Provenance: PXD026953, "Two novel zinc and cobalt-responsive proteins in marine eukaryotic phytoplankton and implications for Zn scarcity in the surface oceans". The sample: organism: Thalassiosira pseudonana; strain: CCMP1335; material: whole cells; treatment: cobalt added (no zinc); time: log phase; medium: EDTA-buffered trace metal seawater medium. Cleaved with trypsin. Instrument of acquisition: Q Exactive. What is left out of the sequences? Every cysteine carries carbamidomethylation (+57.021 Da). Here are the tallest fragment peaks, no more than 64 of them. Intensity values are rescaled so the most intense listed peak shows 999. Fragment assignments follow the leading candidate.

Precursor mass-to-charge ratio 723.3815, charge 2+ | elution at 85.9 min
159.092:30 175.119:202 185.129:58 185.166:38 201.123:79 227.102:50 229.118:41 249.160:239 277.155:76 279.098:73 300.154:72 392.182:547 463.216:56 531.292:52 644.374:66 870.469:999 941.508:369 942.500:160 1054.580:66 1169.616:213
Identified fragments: 870.469 (y7), 392.182 (b3), 941.508 (y8), 249.160 (a2), 1169.616 (y10), 175.119 (y1), 201.123 (int. DI-CO), 277.155 (b2), 279.098 (int. YD), 300.154 (int. DIA), 644.374 (y5), 185.129 (int. IA), 463.216 (int. YDIA), 531.292 (y4), 227.102 (int. PE), 229.118 (int. DI)
Candidate: LYDIAPELVQER [90%]
Calculated monoisotopic mass: 1444.7562 Da
Share of listed intensity explained: 92%
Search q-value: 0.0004
Source protein: Beta subunit of tetrameric clathrin adaptor complex AP1 (APB1, B8C7W7)
Position in protein: 158-169
Residues the ladder does not order: L1-Y2, P6-E7, V9-E11